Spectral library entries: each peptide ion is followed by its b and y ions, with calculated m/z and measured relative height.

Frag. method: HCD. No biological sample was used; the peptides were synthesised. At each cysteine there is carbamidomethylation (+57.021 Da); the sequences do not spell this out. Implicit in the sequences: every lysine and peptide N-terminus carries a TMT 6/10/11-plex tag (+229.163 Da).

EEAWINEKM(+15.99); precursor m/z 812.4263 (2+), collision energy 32
#1 ion 729.903: 100 [b8^2+]
#2 ion 745.372: 100 [b4]
#3 ion 488.255: 86 [b2]
#4 ion 559.292: 86 [b3]
#5 ion 858.456: 71 [b5]
#6 ion 359.213: 57 [b1]
#7 ion 1101.541: 43 [b7]
#8 ion 766.397: 29 [y4]
#9 ion 972.499: 29 [b6]
#10 ion 523.311: 14 [y2]
#11 ion 879.481: 14 [y5]

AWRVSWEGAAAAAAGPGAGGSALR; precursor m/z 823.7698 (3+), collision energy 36
#1 ion 743.394: 100 [b12^2+]
#2 ion 707.875: 96 [b11^2+]
#3 ion 842.448: 88 [y10]
#4 ion 672.357: 77 [b10^2+]
#5 ion 778.912: 75 [b13^2+]
#6 ion 785.426: 62 [y9]
#7 ion 913.485: 56 [y11]
#8 ion 636.838: 54 [b9^2+]
#9 ion 814.431: 54 [b14^2+]
#10 ion 984.522: 54 [y12]
#11 ion 175.119: 48 [y1]
#12 ion 1055.559: 40 [y13]
#13 ion 393.217: 33 [y9^2+]
#14 ion 842.941: 33 [b15^2+]
#15 ion 688.374: 29 [y8]
#16 ion 1126.596: 27 [y14]
#17 ion 572.809: 25 [b7^2+]
#18 ion 560.315: 21 [y6]
#19 ion 631.352: 17 [y7]
#20 ion 1197.633: 15 [y15]
#21 ion 301.207: 12 [b1]
#22 ion 1015.568: 12 [b6]
#23 ion 1144.610: 12 [b7]
#24 ion 601.319: 10 [b8^2+]
#25 ion 919.979: 10 [b17^2+]
#26 ion 1325.692: 10 [y17]
#27 ion 421.728: 8 [y10^2+]
#28 ion 1272.669: 8 [b9]
#29 ion 415.248: 6 [b5^2+]
#30 ion 503.294: 6 [y5]
#31 ion 322.198: 4 [b3^2+]

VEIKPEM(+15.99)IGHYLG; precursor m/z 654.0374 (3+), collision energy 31
#1 ion 736.433: 100 [b9^2+]
#2 ion 804.963: 56 [b10^2+]
#3 ion 464.815: 52 [b4^2+]
#4 ion 651.381: 32 [b7^2+]
#5 ion 707.923: 32 [b8^2+]
#6 ion 577.863: 20 [b6^2+]
#7 ion 352.187: 12 [y3]
#8 ion 489.246: 12 [y4]
#9 ion 189.123: 8 [y2]
#10 ion 329.239: 8 [b1]
#11 ion 458.281: 8 [b2]
#12 ion 546.267: 4 [y5]

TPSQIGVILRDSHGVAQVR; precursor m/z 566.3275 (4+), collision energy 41
#1 ion 331.218: 100 [b1]
#2 ion 753.929: 85 [y14^2+]
#3 ion 643.361: 80 [b4]
#4 ion 515.303: 58 [b3]
#5 ion 629.373: 53 [y6]
#6 ion 175.119: 45 [y1]
#7 ion 473.283: 39 [y4]
#8 ion 675.884: 33 [y12^2+]
#9 ion 725.418: 17 [y13^2+]
#10 ion 810.471: 17 [y15^2+]
#11 ion 619.342: 16 [y11^2+]
#12 ion 572.352: 14 [y5]
#13 ion 705.419: 12 [b11^2+]
#14 ion 853.464: 12 [y8]
#15 ion 813.467: 11 [b6]
#16 ion 402.246: 9 [y3]
#17 ion 383.720: 8 [y7^2+]
#18 ion 748.935: 8 [b12^2+]
#19 ion 274.187: 7 [y2]
#20 ion 968.491: 7 [y9]
#21 ion 427.236: 6 [y8^2+]
#22 ion 766.432: 6 [y7]
#23 ion 562.800: 5 [y10^2+]
#24 ion 612.346: 4 [y17^3+]
#25 ion 756.445: 4 [b5]
#26 ion 564.319: 3 [b14^3+]
#27 ion 912.535: 3 [b7]
#28 ion 502.955: 2 [y14^3+]
#29 ion 647.906: 2 [b10^2+]
#30 ion 874.500: 2 [y16^2+]
#31 ion 918.016: 2 [y17^2+]
#32 ion 484.749: 1 [y9^2+]
#33 ion 895.510: 1 [b15^2+]

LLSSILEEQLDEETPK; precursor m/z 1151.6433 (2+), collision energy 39
#1 ion 473.328: 100 [y2]
#2 ion 343.254: 42 [b1]
#3 ion 630.402: 38 [b4]
#4 ion 456.338: 29 [b2]
#5 ion 743.486: 28 [b5]
#6 ion 543.370: 22 [b3]
#7 ion 574.376: 20 [y3]
#8 ion 856.570: 20 [b6]
#9 ion 376.276: 19 [y1]
#10 ion 985.613: 18 [b7]
#11 ion 832.461: 16 [y5]
#12 ion 1114.656: 11 [b8]
#13 ion 703.419: 8 [y4]
#14 ion 1242.714: 8 [b9]
#15 ion 947.488: 7 [y6]
#16 ion 1060.572: 5 [y7]
#17 ion 1470.825: 5 [b11]
#18 ion 1188.631: 3 [y8]
#19 ion 1317.674: 3 [y9]
#20 ion 1355.798: 3 [b10]
#21 ion 1446.716: 3 [y10]
#22 ion 1559.800: 3 [y11]
#23 ion 1599.868: 2 [b12]
#24 ion 1728.911: 2 [b13]

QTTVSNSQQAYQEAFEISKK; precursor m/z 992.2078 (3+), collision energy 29
#1 ion 376.276: 100 [y1]
#2 ion 1280.798: 100 [y7]
#3 ion 659.393: 67 [b4]
#4 ion 860.468: 67 [b6]
#5 ion 950.533: 67 [y12^2+]
#6 ion 1075.558: 67 [b8]
#7 ion 1209.761: 67 [y6]
#8 ion 1274.654: 67 [b10]
#9 ion 358.229: 33 [b1]
#10 ion 560.324: 33 [b3]
#11 ion 640.903: 33 [y7^2+]
#12 ion 933.650: 33 [y4]
#13 ion 947.500: 33 [b7]
#14 ion 1203.617: 33 [b9]
#15 ion 1437.717: 33 [b11]
#16 ion 1537.899: 33 [y9]

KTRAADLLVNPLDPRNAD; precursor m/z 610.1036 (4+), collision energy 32
#1 ion 572.279: 100 [y5]
#2 ion 664.427: 50 [b8^2+]
#3 ion 551.343: 28 [b6^2+]
#4 ion 607.885: 28 [b7^2+]
#5 ion 770.982: 19 [b10^2+]
#6 ion 443.287: 18 [b8^3+]
#7 ion 713.961: 18 [b9^2+]
#8 ion 367.898: 14 [b6^3+]
#9 ion 514.324: 14 [b10^3+]
#10 ion 449.225: 12 [y8^2+]
#11 ion 897.442: 9 [y8]
#12 ion 405.592: 8 [b7^3+]
#13 ion 476.310: 7 [b9^3+]
#14 ion 687.306: 6 [y6]
#15 ion 800.390: 3 [y7]
#16 ion 1011.485: 2 [y9]
#17 ion 506.246: 1 [y9^2+]